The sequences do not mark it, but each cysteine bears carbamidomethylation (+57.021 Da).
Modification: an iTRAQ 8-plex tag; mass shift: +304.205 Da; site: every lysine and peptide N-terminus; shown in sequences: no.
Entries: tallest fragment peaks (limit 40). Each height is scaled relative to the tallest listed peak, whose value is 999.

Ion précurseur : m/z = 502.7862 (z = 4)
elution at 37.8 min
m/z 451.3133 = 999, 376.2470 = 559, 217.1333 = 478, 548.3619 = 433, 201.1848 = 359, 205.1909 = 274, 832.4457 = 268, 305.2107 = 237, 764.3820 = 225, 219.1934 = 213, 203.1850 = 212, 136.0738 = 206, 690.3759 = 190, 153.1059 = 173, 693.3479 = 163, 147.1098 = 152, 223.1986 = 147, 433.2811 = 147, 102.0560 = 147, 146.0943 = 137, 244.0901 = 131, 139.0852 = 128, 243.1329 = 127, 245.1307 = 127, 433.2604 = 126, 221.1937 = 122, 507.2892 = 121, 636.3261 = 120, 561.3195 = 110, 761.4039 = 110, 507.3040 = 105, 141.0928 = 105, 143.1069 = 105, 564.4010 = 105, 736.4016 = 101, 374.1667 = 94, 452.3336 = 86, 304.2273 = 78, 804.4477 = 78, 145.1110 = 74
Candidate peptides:
1. AMEGAIDGALINPK: 99%
Modified residues: only the fixed ones
Elemental formula: C74[13C]14H150N22[15N]2O26S
Calculated mass: 2007.1284 Da
Explained intensity: 38%
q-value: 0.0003
Protein: TP53RK binding protein (TPRKB, A0ABI7XF25)
Taxon: Felis catus
Residues whose order the peaks leave open: I6-N12
Ion assignments: 244.0901: internal-DGA, 305.2107: intact tag, 376.2470: b1, 451.3133: y1, 507.2892: b2, 548.3619: y2, 636.3261: b3, 693.3479: b4, 764.3820: b5

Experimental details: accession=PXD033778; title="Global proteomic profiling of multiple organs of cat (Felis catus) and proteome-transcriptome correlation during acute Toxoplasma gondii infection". This one is from Felis catus. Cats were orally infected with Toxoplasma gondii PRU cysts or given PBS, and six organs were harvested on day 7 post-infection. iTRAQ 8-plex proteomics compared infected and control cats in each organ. Experimental condition: time: 7 days post-infection. Digestion was done with trypsin. These spectra were measured on TripleTOF 5600.